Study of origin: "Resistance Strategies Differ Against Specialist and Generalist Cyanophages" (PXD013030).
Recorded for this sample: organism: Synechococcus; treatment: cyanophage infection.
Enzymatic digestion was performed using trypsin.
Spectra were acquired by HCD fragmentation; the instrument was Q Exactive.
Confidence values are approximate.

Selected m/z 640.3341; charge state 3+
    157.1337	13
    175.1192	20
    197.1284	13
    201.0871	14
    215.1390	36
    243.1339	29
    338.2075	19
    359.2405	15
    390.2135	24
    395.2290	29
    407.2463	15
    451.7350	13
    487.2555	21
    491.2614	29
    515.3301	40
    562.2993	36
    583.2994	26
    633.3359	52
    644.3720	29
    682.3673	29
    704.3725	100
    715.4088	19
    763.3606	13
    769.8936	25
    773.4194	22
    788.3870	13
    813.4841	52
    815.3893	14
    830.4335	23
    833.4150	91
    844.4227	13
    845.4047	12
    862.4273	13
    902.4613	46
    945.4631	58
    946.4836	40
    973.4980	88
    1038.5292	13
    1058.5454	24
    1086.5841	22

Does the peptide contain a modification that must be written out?
None.

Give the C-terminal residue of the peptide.
Residue: lysine (K).

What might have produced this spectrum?
KPLDFTAEALEAAATGWK
How sure: 0.99

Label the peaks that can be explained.
y3+: 390.2135
y4+: 491.2614
y5+: 562.2993
y6+: 633.3359
y7+: 704.3725
y8+: 833.4150
b7+: 773.4194
b8+: 902.4613
b8++: 451.7350
b9+: 973.4980
b9++: 487.2555
b10+: 1086.5841
int(AE): 201.0871
int(LE-CO): 215.1390
int(LE): 243.1339

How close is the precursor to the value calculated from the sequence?
The error is -1.6 ppm, given a calculated m/z of 640.3352.